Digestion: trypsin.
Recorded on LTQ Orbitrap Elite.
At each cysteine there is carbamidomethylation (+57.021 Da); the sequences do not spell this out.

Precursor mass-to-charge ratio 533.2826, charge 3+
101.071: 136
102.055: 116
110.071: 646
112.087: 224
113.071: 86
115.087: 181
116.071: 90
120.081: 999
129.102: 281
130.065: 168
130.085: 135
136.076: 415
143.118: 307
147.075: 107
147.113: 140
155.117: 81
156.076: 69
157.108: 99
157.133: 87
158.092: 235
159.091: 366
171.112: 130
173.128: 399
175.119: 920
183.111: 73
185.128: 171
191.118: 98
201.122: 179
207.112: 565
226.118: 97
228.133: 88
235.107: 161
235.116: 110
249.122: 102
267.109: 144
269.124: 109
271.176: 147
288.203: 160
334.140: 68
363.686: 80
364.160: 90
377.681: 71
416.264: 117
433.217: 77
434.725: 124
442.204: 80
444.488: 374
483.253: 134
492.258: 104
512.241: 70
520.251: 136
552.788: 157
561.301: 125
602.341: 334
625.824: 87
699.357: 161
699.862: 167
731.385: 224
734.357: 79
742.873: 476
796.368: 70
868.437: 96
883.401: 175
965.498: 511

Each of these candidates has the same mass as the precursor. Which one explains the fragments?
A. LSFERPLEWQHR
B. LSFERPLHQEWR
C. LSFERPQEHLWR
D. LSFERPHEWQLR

Choice D (LSFERPHEWQLR).

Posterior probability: 0.99
Annotated peaks: 120.081 -> imm(F), 175.119 -> y1, 110.071 -> imm(H), 207.112 -> internal SF-CO, 965.498 -> y7, 742.873 -> y11 2+, 173.128 -> a2, 159.091 -> imm(W), 602.341 -> y4, 158.092 -> y1-NH3, 112.087 -> imm(R-NH3), 731.385 -> y5, 201.122 -> b2, 699.862 -> y10 2+ M+1, 235.107 -> internal SF, 699.357 -> y10 2+, 288.203 -> y2, 552.788 -> y8-NH3 2+, 271.176 -> y2-NH3, 267.109 -> internal HE, 520.251 -> internal SFER, 101.071 -> imm(Q), 483.253 -> y7 2+, 561.301 -> y8 2+, 434.725 -> y6 2+, 416.264 -> y3, 102.055 -> imm(E), 157.108 -> y1-H2O, 868.437 -> y6, 364.160 -> internal PHE, 625.824 -> y9 2+, 734.357 -> y11-NH3 2+, 433.217 -> internal FER, 183.111 -> b2-H2O